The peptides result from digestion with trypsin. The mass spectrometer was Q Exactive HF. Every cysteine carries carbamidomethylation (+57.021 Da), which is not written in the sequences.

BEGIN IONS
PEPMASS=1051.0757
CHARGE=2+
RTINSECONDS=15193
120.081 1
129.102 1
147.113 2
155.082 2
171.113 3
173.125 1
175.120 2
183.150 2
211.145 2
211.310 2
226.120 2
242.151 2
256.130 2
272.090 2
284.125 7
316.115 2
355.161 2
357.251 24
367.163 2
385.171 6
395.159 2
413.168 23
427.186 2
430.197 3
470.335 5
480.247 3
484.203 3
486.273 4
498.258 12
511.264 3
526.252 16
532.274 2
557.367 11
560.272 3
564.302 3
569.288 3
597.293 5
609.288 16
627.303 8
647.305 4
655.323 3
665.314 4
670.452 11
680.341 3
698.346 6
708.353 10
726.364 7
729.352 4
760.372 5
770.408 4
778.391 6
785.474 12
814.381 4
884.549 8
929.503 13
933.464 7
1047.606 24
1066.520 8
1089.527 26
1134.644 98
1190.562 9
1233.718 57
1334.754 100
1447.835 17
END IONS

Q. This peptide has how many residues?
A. It contains 20 residues.

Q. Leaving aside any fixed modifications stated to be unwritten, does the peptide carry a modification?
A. Nope.

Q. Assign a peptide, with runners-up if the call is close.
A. AVAPGEELTVSYVDISLPLK (almost certain)

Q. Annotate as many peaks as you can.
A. 129.102 y1-H2O; 147.113 y1; 155.082 int(PG); 171.113 b2; 183.150 int(LP-CO); 211.145 int(LP); 226.120 int(APG); 242.151 b3; 284.125 int(PGE); 316.115 int(GEE); 355.161 int(APGE); 357.251 y3; 413.168 int(PGEE); 470.335 y4; 526.252 int(PGEEL); 557.367 y5; 627.303 int(PGEELT); 670.452 y6; 785.474 y7; 884.549 y8; 1047.606 y9; 1134.644 y10; 1233.718 y11; 1334.754 y12; 1447.835 y13

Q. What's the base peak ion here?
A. m/z: 1334.754 | Ion: y12 | Description: the last 12 residues (TVSYVDISLPLK), charge 1+

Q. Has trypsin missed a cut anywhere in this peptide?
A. No, none.